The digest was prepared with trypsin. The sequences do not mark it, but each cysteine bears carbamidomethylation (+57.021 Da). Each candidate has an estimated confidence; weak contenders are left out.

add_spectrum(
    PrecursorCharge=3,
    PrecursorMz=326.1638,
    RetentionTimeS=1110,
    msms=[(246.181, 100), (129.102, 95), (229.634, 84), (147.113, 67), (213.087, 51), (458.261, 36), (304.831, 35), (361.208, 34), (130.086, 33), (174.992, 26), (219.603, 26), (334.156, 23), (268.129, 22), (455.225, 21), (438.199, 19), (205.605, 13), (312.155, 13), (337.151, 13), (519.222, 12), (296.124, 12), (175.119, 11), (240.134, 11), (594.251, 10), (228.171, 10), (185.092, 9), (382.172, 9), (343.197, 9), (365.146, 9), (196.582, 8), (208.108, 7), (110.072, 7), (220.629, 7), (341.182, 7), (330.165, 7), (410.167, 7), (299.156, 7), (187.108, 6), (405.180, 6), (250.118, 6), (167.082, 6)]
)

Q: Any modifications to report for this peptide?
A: Yes: oxidation on M1.

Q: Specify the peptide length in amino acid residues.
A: The peptide has 8 residues.

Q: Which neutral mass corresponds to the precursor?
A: A neutral mass of 975.470 Da follows from (m/z − 1.00728) × 3.

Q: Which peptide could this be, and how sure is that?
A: M[+15.9949]EKNPDVK [0.99]

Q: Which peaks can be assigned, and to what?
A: 147.11 is y1 +K | 246.18 is y2 +V | 361.21 is y3 +D | 458.26 is y4 +P | 229.63 is y4++ | 405.18 is b3 +M[+15.9949]EK | 519.22 is b4 +N | 129.10 is y1-H2O | 130.09 is y1-NH3 | 228.17 is y2-H2O | 343.20 is y3-H2O | 220.63 is y4-H2O++ | 213.09 is b2-CH4SO | 341.18 is b3-CH4SO | 455.23 is b4-CH4SO | 304.83 is prec-CH4SO+++ | 312.16 is internal PDV